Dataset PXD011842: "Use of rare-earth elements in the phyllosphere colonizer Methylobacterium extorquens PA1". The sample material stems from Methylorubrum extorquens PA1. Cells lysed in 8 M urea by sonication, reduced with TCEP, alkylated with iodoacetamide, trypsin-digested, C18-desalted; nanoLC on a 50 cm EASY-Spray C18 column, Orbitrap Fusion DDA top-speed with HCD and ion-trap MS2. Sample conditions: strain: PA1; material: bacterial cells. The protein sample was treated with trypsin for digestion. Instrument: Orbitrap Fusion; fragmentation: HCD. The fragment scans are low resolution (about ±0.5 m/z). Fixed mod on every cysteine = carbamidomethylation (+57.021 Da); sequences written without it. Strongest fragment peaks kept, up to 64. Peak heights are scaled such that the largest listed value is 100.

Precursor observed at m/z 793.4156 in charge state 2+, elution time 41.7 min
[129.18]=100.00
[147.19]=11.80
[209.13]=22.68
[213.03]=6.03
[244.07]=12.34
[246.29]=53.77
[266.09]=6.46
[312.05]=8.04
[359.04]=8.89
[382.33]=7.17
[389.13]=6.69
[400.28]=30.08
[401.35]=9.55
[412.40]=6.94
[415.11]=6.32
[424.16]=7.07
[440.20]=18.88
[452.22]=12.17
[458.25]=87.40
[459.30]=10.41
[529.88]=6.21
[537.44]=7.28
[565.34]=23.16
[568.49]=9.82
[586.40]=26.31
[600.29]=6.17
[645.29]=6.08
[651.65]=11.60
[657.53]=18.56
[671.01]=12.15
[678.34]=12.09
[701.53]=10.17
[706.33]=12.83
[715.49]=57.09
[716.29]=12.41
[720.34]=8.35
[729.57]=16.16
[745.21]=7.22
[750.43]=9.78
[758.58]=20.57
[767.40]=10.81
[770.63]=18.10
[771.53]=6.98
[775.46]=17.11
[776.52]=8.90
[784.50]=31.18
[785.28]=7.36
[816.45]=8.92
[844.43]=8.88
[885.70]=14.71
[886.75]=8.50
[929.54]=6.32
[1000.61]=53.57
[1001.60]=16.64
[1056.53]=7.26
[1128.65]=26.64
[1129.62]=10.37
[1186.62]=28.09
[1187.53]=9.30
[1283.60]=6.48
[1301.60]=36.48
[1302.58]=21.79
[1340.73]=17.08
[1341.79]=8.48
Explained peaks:
  147.19 y1 +K
  246.29 y2 +V
  458.25 y4 +PD
  657.53 y6 +AK
  770.63 y7 +L
  885.70 y8 +D
  1000.61 y9 +D
  1186.62 y10 +W
  1301.60 y11 +D
  651.65 y11²⁺
  715.49 y12²⁺ +K
  400.28 b4
  701.53 b6 +WD
  816.45 b7 +D
  929.54 b8 +L
  1128.65 b10 +AK
  1340.73 b12 +PD
  671.01 b12²⁺
  1283.60 y11-H2O
  382.33 b4-H2O
  129.18 a2
  568.49 y5-H2O or b5-H2O
  586.40 b5 or y5
  784.50 parent-H2O²⁺
  401.35 b4 M+1
  459.30 y4 M+1
  771.53 y7 M+1
  886.75 y8 M+1
  1001.60 y9 M+1
  1129.62 b10 M+1
  1187.53 y10 M+1
  1302.58 y11 M+1
  1341.79 b12 M+1
Assignment: GVKDWDDLAKPDVK
Certainty: very high
Alternative assignments: none close
PTMs: none
Calculated monoisotopic mass: 1584.8148 Da
Share of listed intensity explained: 70%
Bonds covered: 10 of 13
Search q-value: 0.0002
Observed mass: 1584.817 Da
Stretches of unproven order: G1-V2, A9-K10, P11-D12